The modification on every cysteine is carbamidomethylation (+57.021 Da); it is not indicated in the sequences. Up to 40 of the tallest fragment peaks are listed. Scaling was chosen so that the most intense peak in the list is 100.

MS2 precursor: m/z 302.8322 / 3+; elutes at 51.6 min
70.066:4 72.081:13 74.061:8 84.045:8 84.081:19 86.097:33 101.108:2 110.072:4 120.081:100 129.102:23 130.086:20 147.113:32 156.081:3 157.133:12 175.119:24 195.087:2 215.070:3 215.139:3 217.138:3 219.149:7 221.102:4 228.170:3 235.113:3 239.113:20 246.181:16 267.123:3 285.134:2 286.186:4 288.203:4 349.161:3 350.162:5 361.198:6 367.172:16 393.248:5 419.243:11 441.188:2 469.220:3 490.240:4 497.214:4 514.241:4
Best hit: THQFFVK [99%]
Modified residues: none
Backbone bonds with an ion: 5 of 6
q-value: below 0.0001
Organism: Mus musculus
Measured neutral mass: 905.475 Da
Fragment assignments: {"imm(V)": 72.081, "y1^2": 74.061, "imm(Q-NH3)": 84.045, "imm(K-NH3)": 84.081, "imm(K)": 101.108, "imm(H)": 110.072, "imm(F)": 120.081, "y1-H2O": 129.102, "y1-NH3": 130.086, "y1": 147.113, "b2-H2O": 221.102, "y2-H2O": 228.170, "b2": 239.113, "y2": 246.181, "b3-H2O": 349.161, "b3": 367.172, "y3": 393.248, "b4-NH3": 497.214, "b4": 514.241}

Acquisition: Source species: Mus musculus. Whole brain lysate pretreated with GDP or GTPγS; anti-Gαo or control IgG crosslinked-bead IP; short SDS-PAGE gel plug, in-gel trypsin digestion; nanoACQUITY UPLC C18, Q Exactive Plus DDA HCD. Recorded for this sample: material: whole brain lysate immunoprecipitate; treatment: anti-Gαo IP, GTPγS; dose: 100 µM nucleotide; extract: gel plug in-gel tryptic digest. Enzymatic digestion was performed using trypsin. The instrument used was Q Exactive Plus.